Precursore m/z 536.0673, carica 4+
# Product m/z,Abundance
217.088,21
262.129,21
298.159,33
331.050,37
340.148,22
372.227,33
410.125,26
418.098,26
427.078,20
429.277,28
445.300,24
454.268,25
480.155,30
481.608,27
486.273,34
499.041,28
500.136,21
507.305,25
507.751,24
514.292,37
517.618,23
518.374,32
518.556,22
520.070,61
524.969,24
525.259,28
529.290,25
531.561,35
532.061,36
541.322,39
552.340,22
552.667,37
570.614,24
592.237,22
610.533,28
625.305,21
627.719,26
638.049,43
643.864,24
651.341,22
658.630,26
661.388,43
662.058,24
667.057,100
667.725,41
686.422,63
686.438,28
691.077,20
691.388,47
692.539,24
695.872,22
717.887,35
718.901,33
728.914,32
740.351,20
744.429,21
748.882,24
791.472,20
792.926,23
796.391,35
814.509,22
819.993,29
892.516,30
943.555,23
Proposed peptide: AASKEKKLDQVEKELLRVG (prob. 0.99)
Theoretical neutral mass: 2140.2216 Da
Matched intensity: 25%
Backbone bonds with an ion: 10 of 18
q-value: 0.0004
Protein: ATP synthase peripheral stalk subunit OSCP, mitochondrial (Atp5po, Q9DB20)
Species: Mus musculus
Observed mass: 2140.240 Da
Explained peaks:
m/z 372.227: b7 2+
m/z 486.273: b9 2+
m/z 531.561: precursor-H2O 4+
m/z 552.340: y14 3+
m/z 638.049: y16 3+
m/z 667.057: y17 3+
m/z 686.422: y6
m/z 691.388: y12-NH3 2+
m/z 792.926: b14 2+
m/z 814.509: y7
m/z 892.516: y15 2+
m/z 943.555: y8

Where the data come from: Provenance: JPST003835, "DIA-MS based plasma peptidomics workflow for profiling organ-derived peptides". This sample is of Mus musculus origin. Recorded for this sample: material: liver; extract: endogenous peptide extract. Proteolytic digestion was not part of the sample preparation. Spectra from timsTOF HT.